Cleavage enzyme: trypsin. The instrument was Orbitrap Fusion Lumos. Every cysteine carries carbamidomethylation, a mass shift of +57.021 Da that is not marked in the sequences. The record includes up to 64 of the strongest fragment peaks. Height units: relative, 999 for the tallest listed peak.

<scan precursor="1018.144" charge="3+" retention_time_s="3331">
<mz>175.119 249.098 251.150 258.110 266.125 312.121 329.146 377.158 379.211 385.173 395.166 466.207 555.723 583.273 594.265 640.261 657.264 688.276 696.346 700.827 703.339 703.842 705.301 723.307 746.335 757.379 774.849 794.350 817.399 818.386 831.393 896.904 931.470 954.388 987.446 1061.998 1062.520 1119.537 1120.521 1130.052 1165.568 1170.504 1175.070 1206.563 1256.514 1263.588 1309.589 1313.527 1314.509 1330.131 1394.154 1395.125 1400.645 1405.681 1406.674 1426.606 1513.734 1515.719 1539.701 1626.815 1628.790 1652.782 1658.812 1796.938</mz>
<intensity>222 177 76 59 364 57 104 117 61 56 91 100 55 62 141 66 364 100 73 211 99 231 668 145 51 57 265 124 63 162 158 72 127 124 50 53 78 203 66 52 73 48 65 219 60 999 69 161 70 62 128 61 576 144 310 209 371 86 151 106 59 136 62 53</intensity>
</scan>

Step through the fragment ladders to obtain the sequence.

The precursor at m/z 1018.144, charge 3+, has a neutral mass of 3051.410 Da.

y series, C-terminal end first, starting from the mass of water plus a proton (19.018):
y1 175.119: +156.101 = R
y? 705.301: +530.182 = a gap that this step does not resolve
y? 818.386: +113.085 = L/I
y? 931.470: +113.084 = L/I
y? 1062.520: +131.050 = M
y? 1119.537: +57.017 = G
y? 1206.563: +87.026 = S
y? 1263.588: +57.025 = G
y? 1400.645: +137.057 = H
y? 1513.734: +113.089 = L/I
y? 1626.815: +113.081 = L/I
y? 1796.938: +170.123 = perhaps A + V, or G + L/I (order unknown)
The whole peptide (MH+) lies 1255.48 above the last y ion, matching a gap that this step does not resolve

b series, reading in from the N-terminus, initial value a proton (1.007):
b2 266.125: +265.118 = perhaps H + Q (order unknown)
b3 395.166: +129.041 = E
b4 466.207: +71.041 = A
b5 594.265: +128.058 = Q
b6 723.307: +129.042 = E
b7 794.350: +71.043 = A
b8 954.388: +160.038 = C(+57.02)
b? 1256.514: +302.126 = a gap that this step does not resolve
b? 1313.527: +57.013 = G
b? 1426.606: +113.079 = L/I
b? 1539.701: +113.095 = L/I
b? 1652.782: +113.081 = L/I

Result: [gap 265.118]EAQEAC[gap 302.126]GLLLHGSGMLL[gap 530.182]R, incomplete where a mass is shown. Read L as L or I.

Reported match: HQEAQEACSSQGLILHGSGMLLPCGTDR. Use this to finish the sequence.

265.118 Da is HQ, whose residues add up to 265.117.
302.126 Da is SSQ, whose residues add up to 302.123.
530.182 Da is PC(+57.02)GTD, whose residues add up to 530.179.
Calculated mass 3051.396 Da; observed 3051.410 Da.

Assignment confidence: secure, 99%
Matched peaks: 1263.588 [y12], 705.301 [y6], 1400.645 [y13], 1513.734 [y14], 657.264 [b12^2+], 266.125 [b2], 175.119 [y1], 1206.563 [y11], 700.827 [y13^2+], 1426.606 [b13], 1119.537 [y10], 249.098 [b2-NH3], 818.386 [y7], 1313.527 [b12], 1539.701 [b14], 723.307 [b6], 594.265 [b5], 1652.782 [b15], 1394.154 [y26^2+], 931.470 [y8], 794.350 [b7], 954.388 [b8], 377.158 [b3-H2O], 1626.815 [y15], 329.146 [int QEA], 466.207 [b4], 688.276 [y6-NH3], 395.166 [b3], 1062.520 [y9], 251.150 [int LH], 1165.568 [y22^2+], 1256.514 [b11], 258.110 [int QE], 757.379 [y14^2+], 555.723 [b10-H2O^2+], 1796.938 [y17], 1130.052 [y21^2+], 987.446 [b19-NH3^2+]